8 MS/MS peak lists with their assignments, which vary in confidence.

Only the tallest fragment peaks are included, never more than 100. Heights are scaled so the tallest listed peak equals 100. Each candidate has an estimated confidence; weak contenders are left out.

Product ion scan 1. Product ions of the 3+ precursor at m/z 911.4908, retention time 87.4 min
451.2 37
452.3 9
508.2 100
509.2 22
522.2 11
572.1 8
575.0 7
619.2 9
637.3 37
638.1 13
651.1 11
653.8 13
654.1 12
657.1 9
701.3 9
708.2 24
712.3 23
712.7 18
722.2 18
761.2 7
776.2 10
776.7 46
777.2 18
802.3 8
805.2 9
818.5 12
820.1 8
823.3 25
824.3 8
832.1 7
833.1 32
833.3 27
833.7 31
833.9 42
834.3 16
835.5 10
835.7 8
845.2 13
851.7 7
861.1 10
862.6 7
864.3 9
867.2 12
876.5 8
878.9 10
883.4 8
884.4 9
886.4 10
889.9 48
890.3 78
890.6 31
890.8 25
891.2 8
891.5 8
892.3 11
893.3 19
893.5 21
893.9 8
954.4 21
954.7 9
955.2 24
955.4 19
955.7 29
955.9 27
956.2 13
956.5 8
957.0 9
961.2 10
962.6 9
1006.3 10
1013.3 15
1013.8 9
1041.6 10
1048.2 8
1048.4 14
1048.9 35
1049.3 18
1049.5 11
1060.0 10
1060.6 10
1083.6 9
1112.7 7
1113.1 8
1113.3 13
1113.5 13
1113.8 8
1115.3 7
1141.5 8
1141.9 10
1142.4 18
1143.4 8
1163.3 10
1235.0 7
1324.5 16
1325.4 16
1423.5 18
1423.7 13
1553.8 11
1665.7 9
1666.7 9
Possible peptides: {"(+304.21)-EK(+114.03)VGEVTYVELLMDAEGK(+304.21)": "fairly high"}
Fragment assignments: y2 (508.2); b12++ (890.3); b10++ (776.7); b11++ (833.9); y3 (637.3); y1 (451.2); b15++ (1048.9); b13++ (955.7); y5 (823.3); y4 (708.2); b9++ (712.3); y2 M+1 (509.2); y6 (954.4); b8 (1324.5); b8 M+1 (1325.4); b9 (1423.7); y3 M+1 (638.1); b16++ (1113.5); b6 (1060.6); y13++ (886.4); y1 M+1 (452.3); b11 M+1 (1666.7); b11 (1665.7); y5 M+1 (824.3)

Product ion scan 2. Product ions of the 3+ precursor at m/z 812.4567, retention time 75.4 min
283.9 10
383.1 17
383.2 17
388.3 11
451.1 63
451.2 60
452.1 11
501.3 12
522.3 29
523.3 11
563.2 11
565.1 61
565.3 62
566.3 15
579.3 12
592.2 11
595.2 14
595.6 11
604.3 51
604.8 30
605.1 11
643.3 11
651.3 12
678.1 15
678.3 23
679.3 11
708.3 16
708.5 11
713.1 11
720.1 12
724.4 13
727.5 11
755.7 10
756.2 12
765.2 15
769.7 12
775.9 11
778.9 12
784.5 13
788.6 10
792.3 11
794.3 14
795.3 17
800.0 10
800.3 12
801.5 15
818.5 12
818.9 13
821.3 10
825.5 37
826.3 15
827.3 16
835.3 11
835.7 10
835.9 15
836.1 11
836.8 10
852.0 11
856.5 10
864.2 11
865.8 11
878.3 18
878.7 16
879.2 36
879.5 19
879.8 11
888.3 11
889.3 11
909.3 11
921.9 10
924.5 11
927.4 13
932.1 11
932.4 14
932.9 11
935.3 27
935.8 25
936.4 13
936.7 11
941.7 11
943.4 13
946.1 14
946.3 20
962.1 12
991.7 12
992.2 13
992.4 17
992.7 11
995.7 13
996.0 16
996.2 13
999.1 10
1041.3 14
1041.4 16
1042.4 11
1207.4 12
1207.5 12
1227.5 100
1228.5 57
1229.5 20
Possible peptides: {"(+304.21)-LFAK(+114.03)YGEPGEVFINK(+304.21) via the M+1 peak": "fairly high"}
Fragment assignments: b7 (1227.5); y1 (451.1); y2 or b2 (565.1); b7 M+1 (1228.5); y8++ (604.3); y4 (825.5); b12++ (879.2); y13++ or b13++ (935.3); y3 (678.3); b4 (878.3); b14++ (992.4); b5 (1041.4); y4 M+1 (826.3); y11++ (778.9); y8 (1207.5); y3 M+1 (679.3); b5 M+1 (1042.4); y5 (924.5)

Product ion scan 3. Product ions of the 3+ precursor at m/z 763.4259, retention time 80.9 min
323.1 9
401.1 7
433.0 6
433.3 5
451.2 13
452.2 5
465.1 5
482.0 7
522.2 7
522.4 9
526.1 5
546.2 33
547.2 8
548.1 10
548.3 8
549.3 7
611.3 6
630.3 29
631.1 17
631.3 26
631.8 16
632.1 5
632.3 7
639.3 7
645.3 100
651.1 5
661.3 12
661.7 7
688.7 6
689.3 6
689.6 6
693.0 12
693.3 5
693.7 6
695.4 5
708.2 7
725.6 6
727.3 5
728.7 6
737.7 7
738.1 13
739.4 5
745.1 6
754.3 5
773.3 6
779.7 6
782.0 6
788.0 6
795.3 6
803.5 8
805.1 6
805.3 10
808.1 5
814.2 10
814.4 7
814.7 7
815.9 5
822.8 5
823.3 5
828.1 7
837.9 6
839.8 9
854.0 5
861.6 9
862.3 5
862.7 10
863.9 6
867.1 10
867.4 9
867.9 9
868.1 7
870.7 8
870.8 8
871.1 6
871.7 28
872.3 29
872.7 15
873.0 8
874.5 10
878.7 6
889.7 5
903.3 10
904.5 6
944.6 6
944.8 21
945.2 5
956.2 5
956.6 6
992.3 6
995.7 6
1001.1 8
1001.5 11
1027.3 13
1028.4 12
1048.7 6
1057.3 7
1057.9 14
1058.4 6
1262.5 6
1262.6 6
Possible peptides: {"(+304.21)-QLPPN(+0.98)GDPNFK(+114.03)LFIIR": "medium", "(+304.21)-QLPPNGDPN(+0.98)FK(+114.03)LFIIR": "very low", "(+304.21)-Q(+0.98)LPPNGDPNFK(+114.03)LFIIR": "very low"}
Fragment assignments (first sequence): b2 (546.2); y14++ (872.3); b13++ (944.8); y9++ (631.8); b15++ (1057.9); b7 (1027.3); y5 (661.3); b14++ (1001.5); y4 (548.1); b11-H2O++ (805.3); b11++ (814.2); y6 (903.3); b2 M+1 (547.2); b12++ (870.8); y3 (401.1); y10++ (688.7); y6 M+1 (904.5); y13++ (823.3)

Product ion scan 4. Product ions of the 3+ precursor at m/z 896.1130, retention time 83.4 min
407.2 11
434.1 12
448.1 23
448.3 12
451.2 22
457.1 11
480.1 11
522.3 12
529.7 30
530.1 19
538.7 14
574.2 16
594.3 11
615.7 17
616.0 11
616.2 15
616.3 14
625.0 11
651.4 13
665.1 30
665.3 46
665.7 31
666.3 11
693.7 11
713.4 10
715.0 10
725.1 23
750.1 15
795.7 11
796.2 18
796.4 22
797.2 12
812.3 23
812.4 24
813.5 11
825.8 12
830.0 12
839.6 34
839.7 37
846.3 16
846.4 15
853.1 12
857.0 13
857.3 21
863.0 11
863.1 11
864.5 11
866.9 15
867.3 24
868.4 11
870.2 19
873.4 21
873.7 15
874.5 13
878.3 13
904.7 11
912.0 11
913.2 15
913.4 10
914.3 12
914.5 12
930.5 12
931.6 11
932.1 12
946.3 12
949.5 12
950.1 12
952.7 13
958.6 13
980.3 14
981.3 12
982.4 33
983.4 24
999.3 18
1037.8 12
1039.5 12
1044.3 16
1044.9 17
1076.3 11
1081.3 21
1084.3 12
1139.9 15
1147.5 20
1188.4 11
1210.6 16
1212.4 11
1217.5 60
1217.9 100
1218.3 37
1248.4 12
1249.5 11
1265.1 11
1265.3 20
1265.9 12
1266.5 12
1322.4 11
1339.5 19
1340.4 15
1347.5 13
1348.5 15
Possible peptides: {"(+304.21)-GFGFVTYATVEEVDAAMNARPH": "high"}
Fragment assignments: b20++ (1217.9); y9 (982.4); y9 M+1 (983.4); b5 (812.4); y8 (867.3); y6 (725.1); y7 (796.4); y10 (1081.3); b8 (1147.5); y12 (1339.5); y12 M+1 (1340.4); b10 (1347.5); b13++ (853.1); b9 (1248.4); y8 M+1 (868.4); b5 M+1 (813.5); y5 (594.3); y4 (480.1); b9 M+1 (1249.5); b4 (713.4); b6 (913.4)

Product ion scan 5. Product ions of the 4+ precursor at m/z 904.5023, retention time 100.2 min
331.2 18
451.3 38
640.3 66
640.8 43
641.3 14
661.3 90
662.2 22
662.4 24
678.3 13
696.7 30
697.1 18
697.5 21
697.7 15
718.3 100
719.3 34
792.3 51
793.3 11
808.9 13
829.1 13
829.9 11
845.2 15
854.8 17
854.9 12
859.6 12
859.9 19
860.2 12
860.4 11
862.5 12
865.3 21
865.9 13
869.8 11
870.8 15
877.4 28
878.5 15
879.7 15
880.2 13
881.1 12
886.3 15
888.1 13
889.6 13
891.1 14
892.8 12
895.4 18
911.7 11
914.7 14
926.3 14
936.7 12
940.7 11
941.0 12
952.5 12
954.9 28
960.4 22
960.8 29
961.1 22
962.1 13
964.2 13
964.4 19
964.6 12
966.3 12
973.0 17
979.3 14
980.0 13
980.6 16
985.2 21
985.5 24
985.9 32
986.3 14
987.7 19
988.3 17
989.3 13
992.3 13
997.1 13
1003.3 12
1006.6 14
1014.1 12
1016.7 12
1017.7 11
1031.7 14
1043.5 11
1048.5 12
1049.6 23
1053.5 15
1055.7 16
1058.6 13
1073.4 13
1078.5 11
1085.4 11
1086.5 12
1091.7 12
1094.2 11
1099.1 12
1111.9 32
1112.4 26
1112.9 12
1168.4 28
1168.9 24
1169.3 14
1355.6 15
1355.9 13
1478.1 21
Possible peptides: {"(+304.21)-LFIGGLPN(+0.98)YLNDDQVK(+114.03)ELLTSFGPLK(+304.21)": "medium", "(+304.21)-LFIGGLPNYLN(+0.98)DDQVK(+114.03)ELLTSFGPLK(+304.21)": "very low"}
Fragment assignments (first sequence): y4 (718.3); y3 (661.3); y9++ (640.3); b5 (792.3); y1 (451.3); y4 M+1 (719.3); y16++ (1111.9); b17++ or y17++ (1168.4); y3 M+1 (662.2); y7 (1053.5); y20++ (1355.6); b3 (678.3); y14++ (997.1); y6 (952.5); b5 M+1 (793.3)

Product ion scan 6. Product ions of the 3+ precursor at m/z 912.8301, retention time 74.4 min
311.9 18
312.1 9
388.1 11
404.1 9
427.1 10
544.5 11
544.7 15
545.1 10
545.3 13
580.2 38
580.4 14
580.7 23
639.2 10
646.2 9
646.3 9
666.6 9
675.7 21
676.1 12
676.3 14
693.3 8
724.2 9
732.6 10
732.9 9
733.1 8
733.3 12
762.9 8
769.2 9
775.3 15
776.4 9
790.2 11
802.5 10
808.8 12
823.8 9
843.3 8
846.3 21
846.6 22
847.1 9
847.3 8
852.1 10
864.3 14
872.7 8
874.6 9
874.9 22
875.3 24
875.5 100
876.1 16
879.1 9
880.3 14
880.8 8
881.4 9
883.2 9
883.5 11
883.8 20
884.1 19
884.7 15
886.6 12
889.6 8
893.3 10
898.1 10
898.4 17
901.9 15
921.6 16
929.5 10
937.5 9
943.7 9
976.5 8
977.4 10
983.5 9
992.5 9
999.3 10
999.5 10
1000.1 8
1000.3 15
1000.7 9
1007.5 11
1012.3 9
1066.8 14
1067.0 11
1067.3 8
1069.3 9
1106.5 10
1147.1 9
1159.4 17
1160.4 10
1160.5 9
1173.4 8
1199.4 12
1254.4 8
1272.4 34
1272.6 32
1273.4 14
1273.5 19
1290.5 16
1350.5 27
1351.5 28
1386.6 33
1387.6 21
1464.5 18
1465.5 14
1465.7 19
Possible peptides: {"(+304.21)-VLEEANQAINPK(+114.04)LMQLVDHR": "fairly high"}
Fragment assignments: b8++ (580.2); b9 (1272.4); b10 (1386.6); y10 M+1 (1351.5); y10 (1350.5); b10 M+1 (1387.6); b5 (846.3); y10++ (675.7); y2 (311.9); y11 (1464.5); y7 (898.4); b8 (1159.4); b4 (775.3); y11 M+1 (1465.5); y5 (639.2); y3 (427.1); b8 M+1 (1160.4); b3 (646.2); b1 (404.1); y11++ (732.9); b4 M+1 (776.4)

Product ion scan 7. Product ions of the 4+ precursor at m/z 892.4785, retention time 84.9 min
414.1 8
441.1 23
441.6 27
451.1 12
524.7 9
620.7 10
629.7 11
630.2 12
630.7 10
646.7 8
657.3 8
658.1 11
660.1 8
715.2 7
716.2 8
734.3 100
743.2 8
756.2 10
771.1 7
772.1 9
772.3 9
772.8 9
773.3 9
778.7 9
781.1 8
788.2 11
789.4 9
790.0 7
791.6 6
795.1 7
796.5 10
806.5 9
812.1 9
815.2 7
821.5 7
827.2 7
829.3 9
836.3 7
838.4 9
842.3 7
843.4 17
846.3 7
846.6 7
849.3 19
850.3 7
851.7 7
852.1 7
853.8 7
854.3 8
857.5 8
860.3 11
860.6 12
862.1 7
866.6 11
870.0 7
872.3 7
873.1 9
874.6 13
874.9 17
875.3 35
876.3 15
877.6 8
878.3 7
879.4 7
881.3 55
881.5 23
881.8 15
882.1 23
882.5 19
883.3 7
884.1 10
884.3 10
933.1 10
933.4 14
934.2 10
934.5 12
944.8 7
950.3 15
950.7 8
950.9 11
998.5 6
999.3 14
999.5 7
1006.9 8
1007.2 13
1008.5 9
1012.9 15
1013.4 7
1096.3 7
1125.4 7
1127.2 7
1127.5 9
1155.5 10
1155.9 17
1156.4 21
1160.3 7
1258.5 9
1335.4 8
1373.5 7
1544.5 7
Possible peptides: {"(+304.21)-EVDDLGPEVGDIK(+114.03)IIPLYSTLPPQQQQR": "very low"}
Fragment assignments: y7 (881.3); y7++ (441.1); y16++ (1012.9); b14++ (950.3); b6 (933.4); y19++ (1155.5); b9 (1258.5); y3-NH3 (414.1)

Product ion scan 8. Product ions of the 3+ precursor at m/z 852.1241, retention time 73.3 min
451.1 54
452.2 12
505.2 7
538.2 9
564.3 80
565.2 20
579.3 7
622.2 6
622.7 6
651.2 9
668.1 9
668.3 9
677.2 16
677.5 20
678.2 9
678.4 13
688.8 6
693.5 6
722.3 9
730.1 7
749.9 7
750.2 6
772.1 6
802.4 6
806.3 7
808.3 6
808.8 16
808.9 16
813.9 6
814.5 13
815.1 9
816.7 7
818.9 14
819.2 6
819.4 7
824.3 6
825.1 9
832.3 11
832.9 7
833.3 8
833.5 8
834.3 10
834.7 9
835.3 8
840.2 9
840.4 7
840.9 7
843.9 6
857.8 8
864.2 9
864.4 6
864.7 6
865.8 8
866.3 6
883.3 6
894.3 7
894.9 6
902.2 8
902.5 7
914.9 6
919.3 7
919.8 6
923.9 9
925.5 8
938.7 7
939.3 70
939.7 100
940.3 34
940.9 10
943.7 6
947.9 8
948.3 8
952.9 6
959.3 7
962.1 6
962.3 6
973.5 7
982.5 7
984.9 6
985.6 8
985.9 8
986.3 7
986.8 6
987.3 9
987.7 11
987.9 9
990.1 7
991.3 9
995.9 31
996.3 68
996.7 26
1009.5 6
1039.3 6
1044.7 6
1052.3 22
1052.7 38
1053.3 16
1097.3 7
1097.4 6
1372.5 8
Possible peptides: {"(+304.21)-SIYGEK(+114.03)FEDENFILK(+304.21)": "fairly high"}
Fragment assignments: b12++ (939.7); y2 (564.3); b13++ (996.3); y1 (451.1); b14++ (1052.7); y3 (677.5); y2 M+1 (565.2); b10++ (808.9); y1 M+1 (452.2); b3 (668.3); b11++ (865.8); b8 (1372.5); b2 (505.2); y4 (824.3)

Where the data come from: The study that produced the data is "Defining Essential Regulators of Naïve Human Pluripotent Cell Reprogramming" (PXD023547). Organism of origin: Homo sapiens. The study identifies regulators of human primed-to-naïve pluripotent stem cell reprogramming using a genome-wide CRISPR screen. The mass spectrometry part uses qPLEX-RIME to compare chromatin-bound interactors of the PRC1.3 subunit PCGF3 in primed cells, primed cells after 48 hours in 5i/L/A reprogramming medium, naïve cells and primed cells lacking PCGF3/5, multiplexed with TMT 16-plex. Dual cross-linking (DSG, formaldehyde), feeder depletion, nuclear chromatin sonication, anti-PCGF3+5 immunoprecipitation, on-bead trypsin digestion, TMT 16-plex labelling (qPLEX-RIME), Orbitrap Fusion Lumos LC-MS/MS; processed in Proteome Discoverer. Sample details: material: pluripotent stem cell chromatin; extract: anti-PCGF3+5 chromatin immunoprecipitation (RIME). Cleavage enzyme: trypsin. Tandem mass spectra were obtained on Orbitrap Fusion Lumos by means of CID fragmentation. Fragment m/z values are accurate only to about 0.5.